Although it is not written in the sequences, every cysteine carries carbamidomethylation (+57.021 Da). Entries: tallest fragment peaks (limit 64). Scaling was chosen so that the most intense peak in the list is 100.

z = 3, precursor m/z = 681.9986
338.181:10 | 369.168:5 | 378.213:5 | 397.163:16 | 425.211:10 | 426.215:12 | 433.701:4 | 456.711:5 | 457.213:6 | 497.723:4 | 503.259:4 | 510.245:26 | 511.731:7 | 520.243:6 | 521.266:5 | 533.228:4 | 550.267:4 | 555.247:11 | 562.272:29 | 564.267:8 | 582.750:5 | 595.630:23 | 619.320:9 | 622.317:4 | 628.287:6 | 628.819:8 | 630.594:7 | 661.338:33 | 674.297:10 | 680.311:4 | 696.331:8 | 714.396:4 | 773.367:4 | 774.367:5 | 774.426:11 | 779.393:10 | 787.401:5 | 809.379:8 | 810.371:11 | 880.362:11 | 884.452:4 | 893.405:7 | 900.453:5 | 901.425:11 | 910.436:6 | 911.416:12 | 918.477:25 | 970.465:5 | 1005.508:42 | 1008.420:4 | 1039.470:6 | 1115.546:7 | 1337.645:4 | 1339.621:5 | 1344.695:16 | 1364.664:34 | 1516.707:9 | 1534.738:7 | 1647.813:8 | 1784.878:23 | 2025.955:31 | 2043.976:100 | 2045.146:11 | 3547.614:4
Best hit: CVHIWNTQSGSLVHSYR
Chance of being right: 99%
Modifications: only the fixed ones | Elemental formula: C89H134N28O26S | Calculated mass: 2042.9745 Da | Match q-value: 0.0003 | Protein match: F-box-like/WD repeat-containing protein TBL1X (Tbl1x, Q9QXE7) | Observed mass: 2042.974 Da
What each peak is:
338.181:10 <y2> | 369.168:5 <a3> | 378.213:5 <unknown> | 397.163:16 <b3> | 425.211:10 <y3> | 426.215:12 <unknown> | 433.701:4 <unknown> | 456.711:5 <unknown> | 457.213:6 <unknown> | 497.723:4 <unknown> | 503.259:4 <y9(2+)> | 510.245:26 <b4> | 511.731:7 <b8-17(2+)> | 520.243:6 <b8(2+)> | 521.266:5 <unknown> | 533.228:4 <unknown> | 550.267:4 <unknown> | 555.247:11 <b9-17(2+)> | 562.272:29 <y4> | 564.267:8 <unknown> | 582.750:5 <unknown> | 595.630:23 <y15(3+)> | 619.320:9 <unknown> | 622.317:4 <unknown> | 628.287:6 <unknown> | 628.819:8 <unknown> | 630.594:7 <unknown> | 661.338:33 <y5> | 674.297:10 <unknown> | 680.311:4 <unknown> | 696.331:8 <b5> | 714.396:4 <unknown> | 773.367:4 <unknown> | 774.367:5 <unknown> | 774.426:11 <y6> | 779.393:10 <unknown> | 787.401:5 <unknown> | 809.379:8 <unknown> | 810.371:11 <b6> | 880.362:11 <unknown> | 884.452:4 <unknown> | 893.405:7 <b7-18> | 900.453:5 <y8-18> | 901.425:11 <unknown> | 910.436:6 <unknown> | 911.416:12 <b7> | 918.477:25 <y8> | 970.465:5 <unknown> | 1005.508:42 <y9> | 1008.420:4 <unknown> | 1039.470:6 <b8> | 1115.546:7 <y10-18> | 1337.645:4 <unknown> | 1339.621:5 <unknown> | 1344.695:16 <unknown> | 1364.664:34 <unknown> | 1516.707:9 <y13-18> | 1534.738:7 <y13> | 1647.813:8 <y14> | 1784.878:23 <y15> | 2025.955:31 <unknown> | 2043.976:100 <p> | 2045.146:11 <unknown> | 3547.614:4 <unknown>

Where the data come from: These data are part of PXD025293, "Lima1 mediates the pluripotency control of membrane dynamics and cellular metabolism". The sample originates from Mus musculus. Enzyme: trypsin. Acquisition instrument: timsTOF Pro. Multiply charged fragments may be listed at their singly charged m/z, since the data were charge-deconvoluted.